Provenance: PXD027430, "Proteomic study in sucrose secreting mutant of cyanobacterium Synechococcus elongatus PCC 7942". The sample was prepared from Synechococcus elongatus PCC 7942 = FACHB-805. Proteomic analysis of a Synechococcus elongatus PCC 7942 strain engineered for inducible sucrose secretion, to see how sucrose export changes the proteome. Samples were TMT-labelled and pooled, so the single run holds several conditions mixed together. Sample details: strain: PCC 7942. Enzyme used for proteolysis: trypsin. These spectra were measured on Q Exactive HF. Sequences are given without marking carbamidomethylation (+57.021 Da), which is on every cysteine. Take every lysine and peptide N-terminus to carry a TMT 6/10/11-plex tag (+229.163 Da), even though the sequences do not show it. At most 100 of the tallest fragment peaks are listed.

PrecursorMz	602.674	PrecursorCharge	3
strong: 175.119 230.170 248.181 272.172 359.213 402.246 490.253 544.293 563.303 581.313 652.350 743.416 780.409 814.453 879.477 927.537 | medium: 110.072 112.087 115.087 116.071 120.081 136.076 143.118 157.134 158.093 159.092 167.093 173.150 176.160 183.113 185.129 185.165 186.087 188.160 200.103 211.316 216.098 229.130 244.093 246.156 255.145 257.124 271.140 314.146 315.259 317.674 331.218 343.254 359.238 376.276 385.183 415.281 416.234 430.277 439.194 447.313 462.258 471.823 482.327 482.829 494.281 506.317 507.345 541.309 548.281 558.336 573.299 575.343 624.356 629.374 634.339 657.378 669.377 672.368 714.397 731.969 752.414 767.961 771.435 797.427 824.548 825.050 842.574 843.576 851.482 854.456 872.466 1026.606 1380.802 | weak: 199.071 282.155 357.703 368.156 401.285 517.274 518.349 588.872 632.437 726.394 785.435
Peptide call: TYSAQVIANAQALAR
Confidence in the match: 99%
PTMs: only the fixed ones | Elemental formula: C76[13C]4H133N22[15N]O24 | Monoisotopic mass: 1804.9998 Da | Explained intensity: 57% | Source protein: Serine hydroxymethyltransferase (glyA, Q31RK5) | Position in protein: 286-300 | Protein's organism: Synechococcus elongatus | Observed mass: 1805.000 Da | Order not shown by the fragments: none
Fragment annotation: {"112.087": "immonium R-NH3", "136.076": "immonium Y", "157.134": "internal IA-CO", "158.093": "y1-NH3+", "175.119": "y1+", "185.129": "internal IA", "186.087": "internal AN", "200.103": "internal AQ", "229.130": "y2-NH3+", "230.170": "intact tag", "246.156": "y2+", "257.124": "internal ANA", "271.140": "internal AQA", "314.146": "internal NAQ", "331.218": "b1+", "359.238": "y3+", "385.183": "internal ANAQ", "430.277": "y4+", "494.281": "b2+", "541.309": "y5-NH3+", "558.336": "y5+", "563.303": "b3-H2O+", "581.313": "b3+", "624.356": "a4+", "629.374": "y6+", "634.339": "b4-H2O+", "652.350": "b4+", "726.394": "y7-NH3+", "743.416": "y7+", "752.414": "a5+", "780.409": "b5+", "797.427": "y8-NH3+", "814.453": "y8+", "851.482": "a6+", "879.477": "b6+", "927.537": "y9+", "1026.606": "y10+"}